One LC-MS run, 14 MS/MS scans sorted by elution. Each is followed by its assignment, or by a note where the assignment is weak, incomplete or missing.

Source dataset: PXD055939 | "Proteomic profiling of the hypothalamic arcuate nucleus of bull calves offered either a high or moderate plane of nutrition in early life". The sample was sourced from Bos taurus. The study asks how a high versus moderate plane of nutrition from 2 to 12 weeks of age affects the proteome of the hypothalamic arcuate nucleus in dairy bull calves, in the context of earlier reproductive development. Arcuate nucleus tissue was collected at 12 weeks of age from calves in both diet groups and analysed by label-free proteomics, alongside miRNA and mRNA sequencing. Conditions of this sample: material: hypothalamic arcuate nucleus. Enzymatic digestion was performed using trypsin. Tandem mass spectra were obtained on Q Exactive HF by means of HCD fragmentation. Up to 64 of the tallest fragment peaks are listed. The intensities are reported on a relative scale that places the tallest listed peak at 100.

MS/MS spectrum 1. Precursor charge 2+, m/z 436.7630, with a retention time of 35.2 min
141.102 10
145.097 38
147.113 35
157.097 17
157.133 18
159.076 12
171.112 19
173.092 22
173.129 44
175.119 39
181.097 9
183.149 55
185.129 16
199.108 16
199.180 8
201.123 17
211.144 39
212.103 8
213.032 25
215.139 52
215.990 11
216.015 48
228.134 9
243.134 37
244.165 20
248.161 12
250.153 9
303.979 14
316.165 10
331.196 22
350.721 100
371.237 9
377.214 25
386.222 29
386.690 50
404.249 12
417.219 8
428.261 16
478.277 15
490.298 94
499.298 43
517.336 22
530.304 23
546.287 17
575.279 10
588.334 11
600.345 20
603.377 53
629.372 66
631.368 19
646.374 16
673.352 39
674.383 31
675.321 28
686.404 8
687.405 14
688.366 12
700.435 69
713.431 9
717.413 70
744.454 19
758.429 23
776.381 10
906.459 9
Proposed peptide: TAPLITTR
Est. probability: 0.98
Precursor error: -1.5 ppm
Matched intensity: 26%
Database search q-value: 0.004
Order taken from the database: T1-A2
Peak labels: 145.097 = a2 | 173.092 = b2 | 175.119 = y1 | 350.721 = y6²⁺ | 377.214 = y3 | 490.298 = y4 | 603.377 = y5 | 700.435 = y6

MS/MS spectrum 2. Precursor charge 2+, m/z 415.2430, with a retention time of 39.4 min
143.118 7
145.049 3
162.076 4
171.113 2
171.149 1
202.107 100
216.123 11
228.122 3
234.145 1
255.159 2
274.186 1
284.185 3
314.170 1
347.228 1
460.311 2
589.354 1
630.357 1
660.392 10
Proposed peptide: GGASPLSLK
Est. probability: 0.90
Precursor error: +1.1 ppm
Matched intensity: 2%
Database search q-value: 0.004
Order taken from the database: G1-P5, S7-K9
Peak labels: 347.228 = y3 | 460.311 = y4

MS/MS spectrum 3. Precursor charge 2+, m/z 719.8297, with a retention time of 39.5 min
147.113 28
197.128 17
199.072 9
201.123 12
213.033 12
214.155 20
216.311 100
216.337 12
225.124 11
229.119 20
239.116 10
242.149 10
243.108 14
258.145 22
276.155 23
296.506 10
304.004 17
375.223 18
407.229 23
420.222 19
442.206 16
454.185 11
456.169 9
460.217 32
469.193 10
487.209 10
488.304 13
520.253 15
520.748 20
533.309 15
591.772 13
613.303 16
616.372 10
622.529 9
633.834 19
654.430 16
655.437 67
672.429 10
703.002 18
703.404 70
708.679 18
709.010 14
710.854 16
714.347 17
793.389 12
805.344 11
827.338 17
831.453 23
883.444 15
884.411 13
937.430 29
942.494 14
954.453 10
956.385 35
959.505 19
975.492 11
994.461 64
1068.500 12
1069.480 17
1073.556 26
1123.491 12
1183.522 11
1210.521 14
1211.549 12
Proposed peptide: LDSEGGSEMLSSAR
Est. probability: 0.99
Precursor error: +3.0 ppm
Matched intensity: 18%
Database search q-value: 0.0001
Order taken from the database: L1-D2, G6-S7, E8-M9, S11-R14
Peak labels: 201.123 = a2 | 229.119 = b2 | 420.222 = y4 | 460.217 = y9-H2O²⁺ | 533.309 = y5 | 793.389 = y7 | 937.430 = y9 | 994.461 = y10 | 1123.491 = y11 | 1210.521 = y12
Likely interfering peptide: QLDDKDEEINQQSQLVEK (3+, m/z 720.35): 147.113 = y1 | 242.149 = b2 | 276.155 = y2 | 375.223 = y3 | 488.304 = y4 | 703.404 = y6 | 831.453 = y7 | 1073.556 = y9

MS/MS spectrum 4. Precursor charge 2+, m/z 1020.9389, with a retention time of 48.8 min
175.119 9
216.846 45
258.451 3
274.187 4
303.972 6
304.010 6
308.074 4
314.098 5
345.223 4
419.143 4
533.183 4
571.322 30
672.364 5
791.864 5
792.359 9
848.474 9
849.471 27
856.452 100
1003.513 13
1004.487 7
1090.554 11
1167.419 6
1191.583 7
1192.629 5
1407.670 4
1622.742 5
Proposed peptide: DSESSNDDTSFPSTPEAVR
Est. probability: 0.99
Precursor error: +3.8 ppm
Matched intensity: 61%
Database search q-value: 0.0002
Order taken from the database: D1-S4, S5-D8, P12-S13, P15-E16
Peak labels: 175.119 = y1 | 274.187 = y2 | 314.098 = b3-H2O | 345.223 = y3 | 419.143 = b4 | 571.322 = y5 | 672.364 = y6 | 856.452 = y8 | 1003.513 = y9 | 1090.554 = y10 | 1167.419 = b11-H2O | 1191.583 = y11 | 1622.742 = y15

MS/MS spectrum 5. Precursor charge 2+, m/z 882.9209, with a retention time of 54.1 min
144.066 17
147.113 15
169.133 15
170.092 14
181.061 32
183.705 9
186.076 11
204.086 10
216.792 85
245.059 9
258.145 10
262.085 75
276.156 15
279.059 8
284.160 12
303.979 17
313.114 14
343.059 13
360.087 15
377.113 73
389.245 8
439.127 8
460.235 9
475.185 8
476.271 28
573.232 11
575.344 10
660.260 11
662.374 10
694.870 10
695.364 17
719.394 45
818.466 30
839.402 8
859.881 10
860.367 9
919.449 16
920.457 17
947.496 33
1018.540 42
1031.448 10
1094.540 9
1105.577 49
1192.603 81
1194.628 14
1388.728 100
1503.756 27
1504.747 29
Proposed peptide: NM[Oxidation]DPVSSAEVGSVSLEK
Est. probability: 0.99
Precursor error: +1.4 ppm
Matched intensity: 68%
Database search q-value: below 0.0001
Order taken from the database: N1-M2, P4-V5
Peak labels: 147.113 = y1 | 245.059 = b2-NH3 | 258.145 = y2-H2O | 262.085 = b2 | 276.156 = y2 | 284.160 = internal PVS | 313.114 = b3-CH4SO | 360.087 = b3-NH3 | 377.113 = b3 | 389.245 = y3 | 476.271 = y4 | 573.232 = b5 | 575.344 = y5 | 660.260 = b6 | 662.374 = y6 | 694.870 = y14²⁺ | 719.394 = y7 | 818.466 = y8 | 947.496 = y9 | 1018.540 = y10 | 1105.577 = y11 | 1192.603 = y12 | 1388.728 = y14 | 1503.756 = y15 | 1504.747 = y15 iso1

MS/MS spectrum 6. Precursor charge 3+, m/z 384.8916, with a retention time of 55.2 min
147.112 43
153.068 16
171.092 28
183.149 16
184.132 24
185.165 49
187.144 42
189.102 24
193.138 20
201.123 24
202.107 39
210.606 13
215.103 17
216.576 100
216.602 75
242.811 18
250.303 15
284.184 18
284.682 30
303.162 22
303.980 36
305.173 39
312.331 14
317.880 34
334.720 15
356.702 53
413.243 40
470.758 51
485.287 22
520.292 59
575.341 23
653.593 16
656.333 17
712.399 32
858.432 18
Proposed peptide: IVDIHELSVK
Est. probability: 0.99
Precursor error: -1.8 ppm
Matched intensity: 32%
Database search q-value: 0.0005
Order taken from the database: E6-V9
Peak labels: 147.112 = y1 | 185.165 = a2 | 356.702 = y6²⁺ | 413.243 = y7²⁺ | 470.758 = y8²⁺ | 520.292 = y9²⁺ | 575.341 = y5 | 712.399 = y6

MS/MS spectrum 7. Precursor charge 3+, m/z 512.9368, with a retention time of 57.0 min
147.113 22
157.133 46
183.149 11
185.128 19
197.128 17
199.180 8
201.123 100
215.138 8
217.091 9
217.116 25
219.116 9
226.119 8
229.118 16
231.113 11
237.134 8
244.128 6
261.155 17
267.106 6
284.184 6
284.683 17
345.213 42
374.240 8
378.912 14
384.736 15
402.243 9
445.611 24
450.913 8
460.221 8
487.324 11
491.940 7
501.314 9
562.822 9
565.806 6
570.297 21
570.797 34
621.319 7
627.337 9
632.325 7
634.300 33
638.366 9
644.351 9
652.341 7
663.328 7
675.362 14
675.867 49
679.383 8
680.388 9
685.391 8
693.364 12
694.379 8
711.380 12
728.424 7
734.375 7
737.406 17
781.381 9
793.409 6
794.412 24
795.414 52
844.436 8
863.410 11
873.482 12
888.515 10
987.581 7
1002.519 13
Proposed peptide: VHAASINPIDVNMR
Est. probability: 0.60
Peak labels: 237.134 = b2 | 570.797 = y10-H2O²⁺ | 634.300 = y5 | 675.362 = b7-H2O | 693.364 = b7 | 844.436 = y7

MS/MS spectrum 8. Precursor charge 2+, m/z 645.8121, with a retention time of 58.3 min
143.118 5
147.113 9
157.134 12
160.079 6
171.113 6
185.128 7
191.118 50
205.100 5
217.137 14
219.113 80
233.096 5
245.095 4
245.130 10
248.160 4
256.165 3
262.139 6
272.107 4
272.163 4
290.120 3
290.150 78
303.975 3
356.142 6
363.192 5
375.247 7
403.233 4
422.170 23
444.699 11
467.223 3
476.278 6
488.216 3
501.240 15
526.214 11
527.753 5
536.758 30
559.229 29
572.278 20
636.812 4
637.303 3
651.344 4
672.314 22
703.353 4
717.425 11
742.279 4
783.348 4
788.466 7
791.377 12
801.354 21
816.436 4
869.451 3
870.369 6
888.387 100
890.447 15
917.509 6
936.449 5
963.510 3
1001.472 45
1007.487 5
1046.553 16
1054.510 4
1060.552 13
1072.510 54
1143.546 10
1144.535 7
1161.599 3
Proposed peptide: ASPTSDIESVER
Est. probability: 0.75
Peak labels: 559.229 = b6 | 672.314 = b7 | 783.348 = b8-H2O | 801.354 = b8 | 870.369 = b9-H2O | 888.387 = b9

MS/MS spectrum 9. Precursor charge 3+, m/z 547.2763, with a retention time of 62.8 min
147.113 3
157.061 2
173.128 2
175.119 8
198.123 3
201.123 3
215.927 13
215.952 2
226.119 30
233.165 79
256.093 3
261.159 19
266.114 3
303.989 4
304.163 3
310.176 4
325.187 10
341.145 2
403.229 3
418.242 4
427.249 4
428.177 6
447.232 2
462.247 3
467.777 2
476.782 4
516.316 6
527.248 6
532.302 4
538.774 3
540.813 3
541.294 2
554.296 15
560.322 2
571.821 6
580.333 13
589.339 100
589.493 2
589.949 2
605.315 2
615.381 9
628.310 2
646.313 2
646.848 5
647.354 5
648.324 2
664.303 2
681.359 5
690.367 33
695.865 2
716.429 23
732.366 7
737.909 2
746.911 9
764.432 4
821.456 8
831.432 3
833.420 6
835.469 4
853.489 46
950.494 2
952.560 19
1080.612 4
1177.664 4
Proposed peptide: M[Oxidation]TVVQAYVGDIHYK
Est. probability: 0.90
Precursor error: -0.3 ppm
Matched intensity: 6%
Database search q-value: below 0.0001
Order taken from the database: M1-V3, Q5-A6, G9-D10, I11-H12
Peak labels: 147.113 = y1 | 310.176 = y2 | 447.232 = b4 | 560.322 = y4 | 628.310 = b6-H2O | 646.313 = b6 | 646.848 = y11²⁺ | 647.354 = y11²⁺ iso1 | 732.366 = y6 | 831.432 = y7
Likely interfering peptide: GSEGPLPFYK (2+, m/z 547.78): 428.177 = b5 | 554.296 = y4 | 764.432 = y6 | 821.456 = y7 | 950.494 = y8

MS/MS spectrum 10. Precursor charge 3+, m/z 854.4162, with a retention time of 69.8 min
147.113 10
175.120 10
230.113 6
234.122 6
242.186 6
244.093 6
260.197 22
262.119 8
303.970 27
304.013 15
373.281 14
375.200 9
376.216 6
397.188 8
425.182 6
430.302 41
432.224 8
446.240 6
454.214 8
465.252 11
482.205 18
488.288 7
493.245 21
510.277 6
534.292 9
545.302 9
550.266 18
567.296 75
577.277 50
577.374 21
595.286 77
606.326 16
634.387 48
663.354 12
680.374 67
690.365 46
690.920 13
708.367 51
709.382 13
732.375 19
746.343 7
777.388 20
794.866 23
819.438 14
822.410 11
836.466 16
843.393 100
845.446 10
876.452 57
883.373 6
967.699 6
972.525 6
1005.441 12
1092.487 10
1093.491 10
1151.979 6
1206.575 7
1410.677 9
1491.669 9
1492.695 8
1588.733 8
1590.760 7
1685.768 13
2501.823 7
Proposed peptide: HQATEPIVPPPLEFSDSESSTHR
Est. probability: 0.90
Precursor error: +2.9 ppm
Matched intensity: 23%
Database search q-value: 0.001
Order taken from the database: H1-I7, P11-F14, D16-H22
Peak labels: 175.120 = y1 | 534.292 = internal PPPLE | 746.343 = y13²⁺ | 777.388 = b7 | 794.866 = y14²⁺ | 822.410 = b15²⁺ | 843.393 = y15²⁺ | 876.452 = b8 | 1005.441 = y9 | 1491.669 = y13 | 1588.733 = y14 | 1685.768 = y15

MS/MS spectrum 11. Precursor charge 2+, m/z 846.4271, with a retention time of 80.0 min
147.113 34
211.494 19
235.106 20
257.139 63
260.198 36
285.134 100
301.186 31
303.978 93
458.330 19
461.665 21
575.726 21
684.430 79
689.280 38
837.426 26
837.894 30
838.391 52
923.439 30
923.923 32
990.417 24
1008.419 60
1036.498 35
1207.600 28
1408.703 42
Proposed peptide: HFTVMNYDPEVVLK
Est. probability: 0.90
Precursor error: +0.5 ppm
Matched intensity: 50%
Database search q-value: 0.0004
Order taken from the database: H1-F2, T3-V4, M5-D8, P9-E10
Peak labels: 147.113 = y1 | 257.139 = a2 | 260.198 = y2 | 285.134 = b2 | 458.330 = y4 | 684.430 = y6 | 837.426 = parent-H2O²⁺ | 990.417 = b8-H2O | 1008.419 = b8 | 1207.600 = y10

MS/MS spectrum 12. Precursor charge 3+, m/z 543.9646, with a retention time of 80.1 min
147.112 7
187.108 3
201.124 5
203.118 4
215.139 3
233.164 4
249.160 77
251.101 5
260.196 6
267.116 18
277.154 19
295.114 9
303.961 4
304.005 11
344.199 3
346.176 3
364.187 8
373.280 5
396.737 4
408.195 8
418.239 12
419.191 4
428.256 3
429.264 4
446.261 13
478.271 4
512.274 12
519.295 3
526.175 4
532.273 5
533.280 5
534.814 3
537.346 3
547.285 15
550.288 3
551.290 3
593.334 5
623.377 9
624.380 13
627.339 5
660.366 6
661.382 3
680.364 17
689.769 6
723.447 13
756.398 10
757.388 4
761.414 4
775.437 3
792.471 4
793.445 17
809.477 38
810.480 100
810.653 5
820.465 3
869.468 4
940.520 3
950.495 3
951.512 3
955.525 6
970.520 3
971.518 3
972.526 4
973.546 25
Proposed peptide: ERLLDELTLEGVSR
Est. probability: 0.90
Precursor error: -0.8 ppm
Matched intensity: 11%
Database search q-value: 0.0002
Order taken from the database: E1-D5, G11-R14
Peak labels: 344.199 = y3-NH3 | 418.239 = y4 | 547.285 = y5 | 627.339 = b5 | 660.366 = y6 | 756.398 = b6 | 761.414 = y7 | 869.468 = b7 | 970.520 = b8 | 971.518 = b8 iso1 | 972.526 = b8 iso2
Likely interfering peptide: LYSVSYLLK (2+, m/z 543.32): 147.112 = y1 | 260.196 = y2 | 277.154 = b2 | 364.187 = b3 | 373.280 = y3 | 550.288 = b5 | 623.377 = y5 | 809.477 = y7

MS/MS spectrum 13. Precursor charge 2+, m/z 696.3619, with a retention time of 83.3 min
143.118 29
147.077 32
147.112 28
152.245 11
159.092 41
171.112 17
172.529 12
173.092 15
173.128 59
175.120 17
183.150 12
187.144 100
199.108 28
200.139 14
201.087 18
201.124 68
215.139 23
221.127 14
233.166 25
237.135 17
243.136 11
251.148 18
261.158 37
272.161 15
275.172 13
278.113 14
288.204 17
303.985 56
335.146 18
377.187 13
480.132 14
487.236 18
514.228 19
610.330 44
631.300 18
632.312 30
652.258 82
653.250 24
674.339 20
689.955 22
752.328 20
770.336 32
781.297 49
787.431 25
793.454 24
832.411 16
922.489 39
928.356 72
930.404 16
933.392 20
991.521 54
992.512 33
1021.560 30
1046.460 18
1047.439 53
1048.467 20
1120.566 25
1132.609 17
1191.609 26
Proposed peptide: SLAEGFLQEELR
Est. probability: 0.99
Precursor error: +0.0 ppm
Matched intensity: 18%
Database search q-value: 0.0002
Order taken from the database: S1-L2, G5-F6, L7-E10
Peak labels: 173.128 = a2 | 175.120 = y1 | 201.124 = b2 | 272.161 = b3 | 288.204 = y2 | 787.431 = y6 | 991.521 = y8 | 1120.566 = y9 | 1191.609 = y10

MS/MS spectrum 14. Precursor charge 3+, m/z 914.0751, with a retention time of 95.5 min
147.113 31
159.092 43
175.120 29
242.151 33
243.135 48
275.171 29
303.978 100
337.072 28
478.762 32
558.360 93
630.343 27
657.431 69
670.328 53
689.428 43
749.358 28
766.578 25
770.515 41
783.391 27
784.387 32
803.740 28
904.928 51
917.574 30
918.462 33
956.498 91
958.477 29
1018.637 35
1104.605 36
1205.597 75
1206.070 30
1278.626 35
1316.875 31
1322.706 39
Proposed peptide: LEEEDEDQEDGESGC[Carbamidomethyl]TFLVGLIQK
Est. probability: 0.90
Precursor error: -1.3 ppm
Matched intensity: 31%
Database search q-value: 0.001
Order taken from the database: L1-E2, E3-E12, S13-C15, G20-I22
Peak labels: 147.113 = y1 | 243.135 = b2 | 275.171 = y2 | 558.360 = y5 | 657.431 = y6 | 770.515 = y7 | 917.574 = y8 | 1018.637 = y9 | 1322.706 = y12